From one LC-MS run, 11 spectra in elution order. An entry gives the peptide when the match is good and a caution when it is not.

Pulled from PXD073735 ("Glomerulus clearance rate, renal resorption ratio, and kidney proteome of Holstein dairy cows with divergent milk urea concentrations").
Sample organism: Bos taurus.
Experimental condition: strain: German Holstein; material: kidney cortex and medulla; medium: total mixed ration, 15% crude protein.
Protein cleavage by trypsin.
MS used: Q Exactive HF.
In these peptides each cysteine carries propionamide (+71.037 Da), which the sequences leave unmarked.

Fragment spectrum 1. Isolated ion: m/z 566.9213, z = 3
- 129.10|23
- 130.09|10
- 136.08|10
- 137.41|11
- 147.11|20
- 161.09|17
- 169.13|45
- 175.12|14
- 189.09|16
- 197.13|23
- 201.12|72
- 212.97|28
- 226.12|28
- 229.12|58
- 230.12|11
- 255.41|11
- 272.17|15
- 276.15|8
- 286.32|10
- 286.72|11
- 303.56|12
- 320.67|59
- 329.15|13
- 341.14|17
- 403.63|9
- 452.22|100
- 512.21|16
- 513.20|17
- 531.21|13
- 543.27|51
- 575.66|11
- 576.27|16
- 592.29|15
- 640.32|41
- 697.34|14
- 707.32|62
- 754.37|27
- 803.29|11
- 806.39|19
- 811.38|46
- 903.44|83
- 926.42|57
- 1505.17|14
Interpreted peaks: y1 175.12, y2 272.17, y4 543.27, y5 640.32, y5++ 320.67, y6 697.34, y7 754.37, y8 811.38, y9 926.42, y11++ 576.27, b2 189.09, b4-H2O 329.15, a2 161.09, int(PQD) 341.14, int(PQDGGG) 512.21
Putative IDs:
* TSSASNPQDGGGPPCPR, probability 99%

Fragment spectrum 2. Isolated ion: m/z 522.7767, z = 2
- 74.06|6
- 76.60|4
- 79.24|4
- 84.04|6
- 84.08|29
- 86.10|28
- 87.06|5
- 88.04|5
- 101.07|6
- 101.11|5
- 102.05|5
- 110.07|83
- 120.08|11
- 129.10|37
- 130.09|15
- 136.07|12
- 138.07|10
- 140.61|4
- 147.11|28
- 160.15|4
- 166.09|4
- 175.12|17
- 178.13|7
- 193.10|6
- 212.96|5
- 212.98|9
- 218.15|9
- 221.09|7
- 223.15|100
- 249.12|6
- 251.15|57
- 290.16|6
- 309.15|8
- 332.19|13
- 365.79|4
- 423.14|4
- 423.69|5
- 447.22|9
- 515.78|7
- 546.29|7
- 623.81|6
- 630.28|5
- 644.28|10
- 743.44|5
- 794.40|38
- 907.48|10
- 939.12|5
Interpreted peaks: y1 147.11, y2 218.15, y3 332.19, y4 447.22, y5 546.29, y7 794.40, b2 251.15, y1-H2O 129.10, y1-NH3 130.09, a2 223.15, int(TF) 249.12, immonium T 74.06, immonium K-NH3 84.08, immonium L/I 86.10, immonium N 87.06, immonium D 88.04, immonium K 101.11, immonium H 110.07, immonium F 120.08
Putative IDs:
* HITFVDNAK, probability 99%

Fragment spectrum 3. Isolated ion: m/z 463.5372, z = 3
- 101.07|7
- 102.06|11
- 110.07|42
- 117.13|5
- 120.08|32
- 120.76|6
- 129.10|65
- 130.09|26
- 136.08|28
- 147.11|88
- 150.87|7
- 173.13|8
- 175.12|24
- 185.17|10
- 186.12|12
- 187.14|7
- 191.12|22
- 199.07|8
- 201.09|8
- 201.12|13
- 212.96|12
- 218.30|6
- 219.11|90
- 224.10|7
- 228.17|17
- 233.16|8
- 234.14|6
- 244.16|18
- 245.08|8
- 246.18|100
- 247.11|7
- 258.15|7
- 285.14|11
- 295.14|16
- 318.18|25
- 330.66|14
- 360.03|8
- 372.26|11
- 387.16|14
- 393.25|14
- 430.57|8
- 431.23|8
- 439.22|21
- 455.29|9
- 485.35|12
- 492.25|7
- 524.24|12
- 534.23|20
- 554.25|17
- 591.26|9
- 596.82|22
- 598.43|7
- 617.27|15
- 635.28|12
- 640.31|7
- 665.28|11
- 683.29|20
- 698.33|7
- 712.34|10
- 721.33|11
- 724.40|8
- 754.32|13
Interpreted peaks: y1 147.11, y3 439.22, y4 554.25, y5 683.29, y6 754.32, b3 387.16, b4 534.23, b5 635.28, y1-H2O 129.10, y1-NH3 130.09, y2-H2O 258.15, y5-H2O 665.28, b5-H2O 617.27, immonium E 102.06, immonium F 120.08, immonium Y 136.08
Putative IDs:
* DRDFTAEDYEK, probability 99%

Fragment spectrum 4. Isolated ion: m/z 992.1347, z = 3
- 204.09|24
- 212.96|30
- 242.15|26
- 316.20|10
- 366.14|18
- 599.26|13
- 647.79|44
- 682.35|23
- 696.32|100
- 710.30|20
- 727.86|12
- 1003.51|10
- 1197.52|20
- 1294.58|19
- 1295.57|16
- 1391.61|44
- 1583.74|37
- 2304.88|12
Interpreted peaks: y6 682.35, y11 1197.52, y11++ 599.26, y12 1294.58, y12++ 647.79, y13 1391.61, y13++ 696.32, b2 242.15, b15++ 727.86, b16 1583.74
Putative IDs:
* IQVSSEKEPAADAGAEPPPTDSDPTYSSK, probability 60%

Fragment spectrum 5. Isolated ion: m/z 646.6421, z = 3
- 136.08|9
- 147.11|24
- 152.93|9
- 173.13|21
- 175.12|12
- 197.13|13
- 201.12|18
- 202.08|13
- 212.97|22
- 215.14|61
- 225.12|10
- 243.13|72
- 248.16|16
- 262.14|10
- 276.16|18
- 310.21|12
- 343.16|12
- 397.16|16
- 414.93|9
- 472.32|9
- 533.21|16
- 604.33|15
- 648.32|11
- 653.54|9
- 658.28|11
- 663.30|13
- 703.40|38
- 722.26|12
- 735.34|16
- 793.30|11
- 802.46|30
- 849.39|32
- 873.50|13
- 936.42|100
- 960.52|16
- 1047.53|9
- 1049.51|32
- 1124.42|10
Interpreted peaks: y1 147.11, y2 248.16, y5 604.33, y6 703.40, y7 802.46, y8 873.50, y9 960.52, b6 722.26, b7 793.30, b7++ 397.16, b10++ 533.21, int(VQD) 343.16
Putative IDs:
* DSDKEM[Oxidation]AANSAVVQDITK, probability 90%

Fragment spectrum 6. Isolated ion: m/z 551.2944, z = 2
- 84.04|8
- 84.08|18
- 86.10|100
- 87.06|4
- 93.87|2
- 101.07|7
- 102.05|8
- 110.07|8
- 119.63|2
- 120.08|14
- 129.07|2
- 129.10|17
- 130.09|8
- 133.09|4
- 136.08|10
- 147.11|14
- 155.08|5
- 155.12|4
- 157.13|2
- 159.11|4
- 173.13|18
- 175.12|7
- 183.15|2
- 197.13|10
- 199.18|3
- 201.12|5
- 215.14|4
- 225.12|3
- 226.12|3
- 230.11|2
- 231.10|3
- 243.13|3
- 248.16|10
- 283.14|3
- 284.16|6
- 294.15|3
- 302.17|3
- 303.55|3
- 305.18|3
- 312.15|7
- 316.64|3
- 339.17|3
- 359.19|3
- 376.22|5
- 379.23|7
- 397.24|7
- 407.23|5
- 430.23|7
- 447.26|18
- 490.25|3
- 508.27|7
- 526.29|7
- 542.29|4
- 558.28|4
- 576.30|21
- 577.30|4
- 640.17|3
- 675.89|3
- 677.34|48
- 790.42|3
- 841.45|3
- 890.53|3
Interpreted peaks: y1 147.11, y2 248.16, y3 376.22, y4 447.26, y5 576.30, y6 677.34, y6++ 339.17, y7 790.42, b2 225.12, b3 312.15, b5 526.29, y1-H2O 129.10, y1-NH3 130.09, y3-NH3 359.19, y4-NH3 430.23, y5-H2O 558.28, b3-H2O 294.15, b4-H2O 407.23, b5-H2O 508.27, a1 84.04, a2 197.13, a3 284.16, parent-H2O++ 542.29, int(LS-CO) 173.13, int(LS) 201.12, int(LT) 215.14, int(QT) 230.11, int(TE) 231.10, int(SLT) 302.17, immonium K-NH3 84.08, immonium L/I 86.10, immonium Q 101.07, immonium E 102.05
Putative IDs:
* [Gln->pyro-Glu]-QLSLTEAQTK, probability 99%

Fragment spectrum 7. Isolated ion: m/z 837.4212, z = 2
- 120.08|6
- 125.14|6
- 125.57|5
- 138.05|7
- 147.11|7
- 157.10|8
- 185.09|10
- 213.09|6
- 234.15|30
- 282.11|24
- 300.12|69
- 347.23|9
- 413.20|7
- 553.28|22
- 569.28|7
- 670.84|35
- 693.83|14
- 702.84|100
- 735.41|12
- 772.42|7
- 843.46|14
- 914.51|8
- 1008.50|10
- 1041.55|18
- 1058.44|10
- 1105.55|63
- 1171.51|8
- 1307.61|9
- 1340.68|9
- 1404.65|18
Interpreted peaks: y1 147.11, y2 234.15, y3 347.23, y7 735.41, y10 1008.50, y11 1105.55, y11++ 553.28, y13 1307.61, y14 1404.65, y14++ 702.84, b2 157.10, b6 569.28, y11-CH4SO 1041.55, y14-CH4SO++ 670.84, y14-H2O++ 693.83, int(PS) 185.09, int(DP) 213.09, int(PSD-H2O) 282.11, int(PSD) 300.12, int(IPSD) 413.20
Putative IDs:
* VGIPSDPSADM[Oxidation]GALISK, probability 99%

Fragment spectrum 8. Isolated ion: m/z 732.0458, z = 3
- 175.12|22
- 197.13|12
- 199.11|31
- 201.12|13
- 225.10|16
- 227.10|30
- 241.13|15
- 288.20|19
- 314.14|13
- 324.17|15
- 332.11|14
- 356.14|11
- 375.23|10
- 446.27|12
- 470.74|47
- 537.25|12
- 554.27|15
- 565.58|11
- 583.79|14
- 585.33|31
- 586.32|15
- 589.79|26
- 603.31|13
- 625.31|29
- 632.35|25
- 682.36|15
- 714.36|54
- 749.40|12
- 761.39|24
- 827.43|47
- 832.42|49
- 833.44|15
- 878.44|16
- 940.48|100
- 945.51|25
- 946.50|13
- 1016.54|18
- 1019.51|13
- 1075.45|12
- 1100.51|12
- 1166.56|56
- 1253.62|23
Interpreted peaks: y1 175.12, y2 288.20, y3 375.23, y4 446.27, y5 632.35, y6 761.39, y7 832.42, y8 945.51, y9 1016.54, b11++ 554.27, b12++ 589.79, b13++ 625.31, b2-NH3 241.13
Putative IDs:
* TRPPPESPSSAAALAEWASIR, probability 99%

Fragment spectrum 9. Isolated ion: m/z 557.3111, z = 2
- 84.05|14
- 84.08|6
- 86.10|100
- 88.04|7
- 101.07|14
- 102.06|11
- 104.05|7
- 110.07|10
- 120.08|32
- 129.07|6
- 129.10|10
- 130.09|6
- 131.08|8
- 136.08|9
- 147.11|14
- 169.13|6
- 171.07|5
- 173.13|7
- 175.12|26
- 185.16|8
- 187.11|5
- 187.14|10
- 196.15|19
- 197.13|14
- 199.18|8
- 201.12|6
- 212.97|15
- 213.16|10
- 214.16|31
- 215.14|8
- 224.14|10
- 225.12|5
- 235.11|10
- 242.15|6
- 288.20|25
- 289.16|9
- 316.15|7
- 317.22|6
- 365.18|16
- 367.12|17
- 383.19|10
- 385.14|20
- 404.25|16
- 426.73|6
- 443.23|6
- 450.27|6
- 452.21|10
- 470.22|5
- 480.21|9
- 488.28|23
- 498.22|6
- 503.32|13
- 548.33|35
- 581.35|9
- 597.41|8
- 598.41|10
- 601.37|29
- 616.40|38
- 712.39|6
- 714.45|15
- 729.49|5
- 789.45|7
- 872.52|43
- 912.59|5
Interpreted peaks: y1 147.11, y3 317.22, y4 404.25, y5 503.32, y6 616.40, y7 729.49, b4 385.14, b5 498.22, y1-H2O 129.10, y1-NH3 130.09, b4-H2O 367.12, b5-H2O 480.21, a1 84.05, immonium K-NH3 84.08, immonium L/I 86.10, immonium D 88.04, immonium Q 101.07
Putative IDs:
* [Gln->pyro-Glu]-QGDTILVSGLK, probability 99%
Probably co-isolated: QIGTLLAELR (2+, m/z 557.33): y1 175.12, b2 242.15, y2 288.20, y4 488.28, y5 601.37, y6 714.45, y8 872.52

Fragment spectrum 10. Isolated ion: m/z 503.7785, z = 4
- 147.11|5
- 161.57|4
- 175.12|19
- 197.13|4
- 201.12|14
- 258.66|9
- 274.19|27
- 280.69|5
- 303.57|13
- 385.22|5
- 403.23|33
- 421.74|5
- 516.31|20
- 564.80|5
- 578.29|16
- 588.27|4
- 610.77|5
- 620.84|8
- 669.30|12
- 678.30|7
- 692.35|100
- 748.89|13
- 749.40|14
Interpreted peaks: y1 175.12, y2 274.19, y3 403.23, y4 516.31, y4++ 258.66, b6++ 421.74, b9++ 578.29, b11++ 692.35, b12++ 748.89, y3-H2O 385.22, int(SL) 201.12, b12++ M+1 749.40
Putative IDs:
* LREWTRPESLDLLEVR, probability 90%

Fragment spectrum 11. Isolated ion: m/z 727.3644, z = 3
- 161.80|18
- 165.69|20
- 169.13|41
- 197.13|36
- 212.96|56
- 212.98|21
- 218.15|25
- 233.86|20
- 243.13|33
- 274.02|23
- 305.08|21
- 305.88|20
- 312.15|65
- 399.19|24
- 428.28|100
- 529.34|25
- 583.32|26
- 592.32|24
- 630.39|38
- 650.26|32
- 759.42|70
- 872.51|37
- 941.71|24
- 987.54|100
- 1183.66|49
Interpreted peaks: y2 218.15, y4 428.28, y5 529.34, y6 630.39, y7 759.42, y8 872.51, y9 987.54, y11 1183.66, y11++ 592.32, y11-H2O++ 583.32, b6-H2O 650.26, int(PV-CO) 169.13, int(PV) 197.13, int(LE) 243.13, int(PVD) 312.15, int(SPVD) 399.19
Putative IDs:
* CAGTTYLESPVDLETTPLAK, probability 90%